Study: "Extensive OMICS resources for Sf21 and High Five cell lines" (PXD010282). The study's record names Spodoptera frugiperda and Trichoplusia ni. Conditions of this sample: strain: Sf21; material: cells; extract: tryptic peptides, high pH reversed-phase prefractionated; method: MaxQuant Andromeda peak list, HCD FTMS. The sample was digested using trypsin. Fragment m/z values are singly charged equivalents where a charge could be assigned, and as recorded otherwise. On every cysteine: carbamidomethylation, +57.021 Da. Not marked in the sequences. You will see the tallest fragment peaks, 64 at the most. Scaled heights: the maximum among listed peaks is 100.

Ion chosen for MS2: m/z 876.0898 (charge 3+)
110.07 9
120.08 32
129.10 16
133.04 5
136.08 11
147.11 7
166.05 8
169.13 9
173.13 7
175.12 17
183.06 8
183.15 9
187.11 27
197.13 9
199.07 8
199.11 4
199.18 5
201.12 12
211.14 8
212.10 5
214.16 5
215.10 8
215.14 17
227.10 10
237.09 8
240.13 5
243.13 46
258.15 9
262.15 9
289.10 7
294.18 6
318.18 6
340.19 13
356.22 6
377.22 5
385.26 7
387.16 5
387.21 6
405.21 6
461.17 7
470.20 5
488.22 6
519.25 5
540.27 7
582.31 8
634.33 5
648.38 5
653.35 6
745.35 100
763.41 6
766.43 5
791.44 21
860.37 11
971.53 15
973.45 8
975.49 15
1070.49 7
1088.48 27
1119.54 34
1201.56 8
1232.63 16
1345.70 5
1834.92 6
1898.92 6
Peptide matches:
- IEIPELAEECQLIDLDPEQESR 99%
Matched intensity: 39%
Backbone bonds with an ion: 12 of 21
Observed mass: 2625.248 Da
Labelled peaks: 133.04 imm. C(cam); 175.12 y1; 215.14 a2; 243.13 b2; 262.15 y2; 340.19 int(EIP); 356.22 b3; 519.25 y4; 582.31 b5; 745.35 y6; 766.43 b7; 860.37 y7; 973.45 y8; 1070.49 y9-H2O; 1088.48 y9; 1201.56 y10